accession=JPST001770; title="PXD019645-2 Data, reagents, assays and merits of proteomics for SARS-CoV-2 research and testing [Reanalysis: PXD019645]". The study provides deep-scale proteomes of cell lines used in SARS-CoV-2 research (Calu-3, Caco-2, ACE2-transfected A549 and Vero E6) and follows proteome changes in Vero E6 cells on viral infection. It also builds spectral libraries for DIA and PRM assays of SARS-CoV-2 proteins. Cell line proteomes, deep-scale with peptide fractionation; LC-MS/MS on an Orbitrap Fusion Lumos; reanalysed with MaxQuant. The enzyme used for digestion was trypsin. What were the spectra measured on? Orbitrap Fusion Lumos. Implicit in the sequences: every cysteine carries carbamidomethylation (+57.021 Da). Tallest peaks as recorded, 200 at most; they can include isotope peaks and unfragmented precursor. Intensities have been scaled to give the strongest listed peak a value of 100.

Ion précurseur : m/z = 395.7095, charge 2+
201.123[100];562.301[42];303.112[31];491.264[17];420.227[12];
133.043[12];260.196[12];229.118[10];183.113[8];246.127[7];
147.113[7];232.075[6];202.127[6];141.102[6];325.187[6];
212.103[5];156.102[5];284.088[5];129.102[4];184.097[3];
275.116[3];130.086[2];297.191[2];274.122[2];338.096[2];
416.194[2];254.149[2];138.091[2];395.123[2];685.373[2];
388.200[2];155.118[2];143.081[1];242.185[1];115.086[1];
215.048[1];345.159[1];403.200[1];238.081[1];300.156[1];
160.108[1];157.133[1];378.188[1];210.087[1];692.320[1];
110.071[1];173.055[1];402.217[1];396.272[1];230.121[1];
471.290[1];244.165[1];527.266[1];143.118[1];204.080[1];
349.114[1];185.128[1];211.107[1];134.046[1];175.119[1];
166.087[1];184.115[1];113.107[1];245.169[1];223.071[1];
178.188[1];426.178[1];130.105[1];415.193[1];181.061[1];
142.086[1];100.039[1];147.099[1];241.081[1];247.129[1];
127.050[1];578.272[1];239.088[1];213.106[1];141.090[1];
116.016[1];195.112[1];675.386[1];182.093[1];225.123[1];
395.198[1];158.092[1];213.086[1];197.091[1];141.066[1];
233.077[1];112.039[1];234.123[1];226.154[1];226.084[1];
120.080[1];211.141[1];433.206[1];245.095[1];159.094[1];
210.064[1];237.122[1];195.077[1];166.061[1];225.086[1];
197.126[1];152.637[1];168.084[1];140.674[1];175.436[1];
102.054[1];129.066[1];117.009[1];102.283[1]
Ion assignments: 115.09 [internal AA-28], 129.10 [y(1)-18], 130.09 [y(1)-17], 130.11 [y(1)-18 13C], 133.04 [immonium C(cam)], 134.05 [immonium C(cam) 13C], 143.08 [internal AA], 147.11 [y(1)], 157.13 [internal LA-28], 185.13 [internal LA], 201.12 [a(2)], 202.13 [a(2) 13C], 204.08 [internal AC-28], 211.11 [b(2)-18], 229.12 [b(2)], 230.12 [b(2) 13C], 232.08 [internal AC], 233.08 [internal AC 13C], 242.19 [y(2)-18], 246.13 [internal CI-28], 247.13 [internal CI-28 13C], 260.20 [y(2)], 274.12 [internal CI], 300.16 [b(3)], 303.11 [internal AAC], 345.16 [internal ACI], 402.22 [y(3)-18], 403.20 [y(3)-17], 416.19 [internal LAAC], 420.23 [y(3)], 491.26 [y(4)], 562.30 [y(5)], 675.39 [y(6)]
Proposed peptide: DLAACIK
Probability correct: 99%
Not ruled out: none
Modifications: only the fixed ones
Formula: C33H59N9O11S
Error: -1.3 ppm
Neutral mass: 789.404 Da